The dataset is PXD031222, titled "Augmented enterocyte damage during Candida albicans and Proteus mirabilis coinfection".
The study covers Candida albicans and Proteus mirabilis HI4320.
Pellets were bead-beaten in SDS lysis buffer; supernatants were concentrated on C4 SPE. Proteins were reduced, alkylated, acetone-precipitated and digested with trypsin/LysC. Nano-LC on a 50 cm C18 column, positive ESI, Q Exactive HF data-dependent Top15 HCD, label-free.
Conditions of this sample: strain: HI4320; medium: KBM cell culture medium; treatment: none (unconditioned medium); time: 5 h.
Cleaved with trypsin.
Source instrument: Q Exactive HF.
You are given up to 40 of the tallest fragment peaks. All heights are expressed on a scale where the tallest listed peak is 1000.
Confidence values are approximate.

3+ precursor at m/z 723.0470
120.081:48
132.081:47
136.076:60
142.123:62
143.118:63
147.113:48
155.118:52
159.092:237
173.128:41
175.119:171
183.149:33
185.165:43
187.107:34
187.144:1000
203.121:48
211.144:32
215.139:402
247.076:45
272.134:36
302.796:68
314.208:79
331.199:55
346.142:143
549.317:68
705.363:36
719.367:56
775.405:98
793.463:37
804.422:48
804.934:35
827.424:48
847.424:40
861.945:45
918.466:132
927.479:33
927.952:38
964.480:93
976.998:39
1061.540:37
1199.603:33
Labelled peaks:
m/z 175.12: y(1)+
m/z 549.32: y(4)+
m/z 775.41: y(6)+
m/z 705.36: y(11)++
m/z 861.95: y(14)++
m/z 977.00: y(16)++
m/z 215.14: b(2)+
m/z 314.21: b(3)+
m/z 272.13: y(2)-NH3+
m/z 918.47: y(15)-H2O++
m/z 187.14: a(2)+
m/z 247.08: internal-MD
m/z 346.14: internal-VMD
m/z 120.08: immonium F
Shortlist:
1) TIVMDVVGHHFRPEFINR (90%)
Elemental formula: C98H151N29O25S; Mass error: +1.6 ppm; Protein match: Chaperone protein ClpB (clpB, B4EUX6); Protein's organism: Proteus mirabilis; Observed mass: 2166.119 Da; Order not fixed by the main ion series: T1-I2, D5-V7, G8-R12, P13-E14, F15-N17
Apparently also in the isolation window: LDVDRVEHWVAQGATVSER, 3+, precursor 723.03. Ions: y(7)+ 719.37, b(7)+ 827.42, y(8)+ 847.42, b(8)+ 964.48